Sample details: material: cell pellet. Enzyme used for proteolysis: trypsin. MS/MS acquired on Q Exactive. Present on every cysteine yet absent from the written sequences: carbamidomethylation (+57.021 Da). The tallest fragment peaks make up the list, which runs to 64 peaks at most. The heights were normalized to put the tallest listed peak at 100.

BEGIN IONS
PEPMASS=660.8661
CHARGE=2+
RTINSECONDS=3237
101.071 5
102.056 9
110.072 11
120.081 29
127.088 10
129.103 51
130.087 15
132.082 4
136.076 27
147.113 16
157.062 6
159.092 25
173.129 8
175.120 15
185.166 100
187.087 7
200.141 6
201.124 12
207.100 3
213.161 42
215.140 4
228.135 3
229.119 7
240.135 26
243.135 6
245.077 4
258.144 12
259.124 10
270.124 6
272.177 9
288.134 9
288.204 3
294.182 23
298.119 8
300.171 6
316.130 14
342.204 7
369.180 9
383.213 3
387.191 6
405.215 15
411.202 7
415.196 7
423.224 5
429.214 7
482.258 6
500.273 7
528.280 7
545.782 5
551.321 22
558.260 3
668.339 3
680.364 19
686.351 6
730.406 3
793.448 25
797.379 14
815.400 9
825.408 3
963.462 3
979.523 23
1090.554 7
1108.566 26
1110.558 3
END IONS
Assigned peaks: 147.11 y1+ +K | 294.18 y2+ +F | 423.22 y3+ +E | 551.32 y4+ +K | 680.36 y5+ +E | 793.45 y6+ +L | 979.52 y7+ +W | 1108.57 y8+ +E | 213.16 b2+ +IV | 342.20 b3+ +E | 528.28 b4+ +W | 129.10 y1-H2O+ | 130.09 y1-NH3+ | 405.22 y3-H2O+ | 1090.55 y8-H2O+ | 545.78 y8-H2O++ | 185.17 a2+ | 201.12 int(VE-CO) | 215.14 int(LE-CO) | 229.12 int(VE) | 240.14 int(EK-H2O) | 243.14 int(LE) | 258.14 int(EK) | 272.18 int(WL-CO) | 288.13 int(EW-CO) | 298.12 int(EW-H2O) | 300.17 int(WL) | 316.13 int(EW) | 369.18 int(EKE-H2O) | 387.19 int(EKE) | 411.20 int(EWL-H2O) | 415.20 int(VEW) | 429.21 int(EWL) | 500.27 int(LEKE) | 558.26 int(EWLE) | 102.06 imm. E | 120.08 imm. F | 159.09 imm. W
Top candidate: IVEWLEKEFK
Est. probability: 0.99
Mods: none; Formula: C64H97N13O17; Precursor mass error: +3.9 ppm; Intensity explained: 78%; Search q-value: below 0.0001; Protein match: Chaperone protein DnaK (dnaK, A0AA87TFF2); Location: 229-238